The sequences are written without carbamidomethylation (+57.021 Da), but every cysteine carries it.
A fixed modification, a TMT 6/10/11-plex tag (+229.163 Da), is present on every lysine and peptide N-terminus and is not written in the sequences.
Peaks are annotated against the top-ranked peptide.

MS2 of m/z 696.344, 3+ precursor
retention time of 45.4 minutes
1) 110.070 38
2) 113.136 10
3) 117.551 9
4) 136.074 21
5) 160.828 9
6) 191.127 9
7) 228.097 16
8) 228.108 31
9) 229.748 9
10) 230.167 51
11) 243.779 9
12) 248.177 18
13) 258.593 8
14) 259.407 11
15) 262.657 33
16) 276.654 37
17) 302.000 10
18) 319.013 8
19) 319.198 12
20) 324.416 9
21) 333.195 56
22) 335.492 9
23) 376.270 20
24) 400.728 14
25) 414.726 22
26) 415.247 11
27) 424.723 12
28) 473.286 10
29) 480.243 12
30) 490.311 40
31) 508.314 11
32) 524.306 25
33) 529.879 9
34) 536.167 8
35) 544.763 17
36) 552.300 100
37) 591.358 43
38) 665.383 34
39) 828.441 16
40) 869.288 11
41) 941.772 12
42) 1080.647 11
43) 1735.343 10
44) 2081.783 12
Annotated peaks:
- y1+ +K, 376.270
- y2+ +N, 490.311
- y3+ +T, 591.358
- b2+ +QG, 415.247
- b3+ +H, 552.300
- b3++, 276.654
- b4+ +I, 665.383
- b4++, 333.195
- b5+ +Y, 828.441
- b5++, 414.726
- b6++ +M, 480.243
- b7++ +E, 544.763
- y2-NH3+, 473.286
- a3+, 524.306
- Imm-H, 110.070
- Imm-Y, 136.074
- intact tag, 230.167
Match: QGHIYMEM[Oxidation]NFTNK (prob. 98%)
Mods: oxidation on M8
Calculated mass: 2086.0382 Da
Species: Mus musculus

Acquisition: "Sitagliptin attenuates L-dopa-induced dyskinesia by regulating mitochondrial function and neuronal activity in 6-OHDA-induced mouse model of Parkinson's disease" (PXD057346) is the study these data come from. Organism: Mus musculus. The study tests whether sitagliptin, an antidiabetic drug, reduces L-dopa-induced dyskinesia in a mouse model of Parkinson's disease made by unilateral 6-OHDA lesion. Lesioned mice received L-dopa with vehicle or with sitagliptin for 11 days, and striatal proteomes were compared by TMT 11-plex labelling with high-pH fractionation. The sample: run type: fraction series; material: striatum; mixed conditions: vehicle + L-dopa and sitagliptin + L-dopa; fraction: fraction 09. Protease used: trypsin. Mass spectrometer: Orbitrap Exploris 240. Fragmentation method: HCD.